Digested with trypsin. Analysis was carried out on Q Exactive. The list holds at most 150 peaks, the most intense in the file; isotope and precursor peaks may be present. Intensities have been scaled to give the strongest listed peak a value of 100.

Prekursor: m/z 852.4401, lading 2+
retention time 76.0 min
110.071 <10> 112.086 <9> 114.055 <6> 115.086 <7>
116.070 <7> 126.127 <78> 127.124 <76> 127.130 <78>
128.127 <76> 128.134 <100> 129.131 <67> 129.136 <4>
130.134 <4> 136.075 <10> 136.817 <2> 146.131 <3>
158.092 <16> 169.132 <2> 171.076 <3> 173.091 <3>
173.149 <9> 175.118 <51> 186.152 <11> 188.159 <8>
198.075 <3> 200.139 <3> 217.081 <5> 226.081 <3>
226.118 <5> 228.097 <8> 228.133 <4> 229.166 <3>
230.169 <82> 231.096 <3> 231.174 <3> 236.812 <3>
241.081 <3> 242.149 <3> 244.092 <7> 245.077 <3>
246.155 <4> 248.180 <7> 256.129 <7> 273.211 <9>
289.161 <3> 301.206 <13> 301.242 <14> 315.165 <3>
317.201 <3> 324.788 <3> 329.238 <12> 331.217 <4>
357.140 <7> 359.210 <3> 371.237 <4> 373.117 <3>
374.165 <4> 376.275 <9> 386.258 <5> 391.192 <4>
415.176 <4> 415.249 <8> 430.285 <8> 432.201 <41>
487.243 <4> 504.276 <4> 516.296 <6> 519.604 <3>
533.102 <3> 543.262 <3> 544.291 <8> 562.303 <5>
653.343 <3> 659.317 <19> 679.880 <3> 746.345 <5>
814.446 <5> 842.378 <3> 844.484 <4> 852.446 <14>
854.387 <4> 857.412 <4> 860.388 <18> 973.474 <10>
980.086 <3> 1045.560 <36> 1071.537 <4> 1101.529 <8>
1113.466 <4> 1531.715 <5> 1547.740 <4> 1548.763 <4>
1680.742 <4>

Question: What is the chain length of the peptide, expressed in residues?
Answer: Its length is 13 residues.

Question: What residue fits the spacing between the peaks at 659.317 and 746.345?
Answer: The separation is 87.028, consistent with serine (S) at residue mass 87.032.

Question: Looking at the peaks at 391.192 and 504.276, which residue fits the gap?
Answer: Gap of 113.084 observed, consistent with residue mass 113.084 for leucine or isoleucine (L/I).

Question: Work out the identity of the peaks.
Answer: 175.118 = y(1)+, 391.192 = y(3)+, 504.276 = y(4)+, 844.484 = y(7)+, 1045.560 = y(9)+, 301.206 = b(1)+, 415.249 = b(2)+, 544.291 = b(3)+, 659.317 = b(4)+, 746.345 = b(5)+, 860.388 = b(6)+, 973.474 = b(7)+, 1101.529 = b(8)+, 158.092 = y(1)-NH3+, 374.165 = y(3)-NH3+, 842.378 = b(6)-H2O+, 273.211 = a(1)+, 516.296 = a(3)+, 315.165 = internal-SNI, 112.086 = immonium R-NH3, 230.169 = tag ion, 126.127 = reporter, 127.124 = reporter, 127.130 = reporter, 128.127 = reporter, 128.134 = reporter, 129.131 = reporter, 129.136 = reporter, 130.134 = reporter, 231.174 = tag ion iso1

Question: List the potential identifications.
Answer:
- (tmt)-ANEN(deam)SNIQVLSER (confidence 0.99)

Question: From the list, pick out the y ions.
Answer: y1, y3, y4, y7 and y9.

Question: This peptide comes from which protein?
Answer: Pre-mRNA 3'-end-processing factor FIP1 (FIP1L1, Q6UN15), residues 332 to 344.

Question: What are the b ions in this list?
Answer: b1, b2, b3, b4, b5, b6, b7 and b8.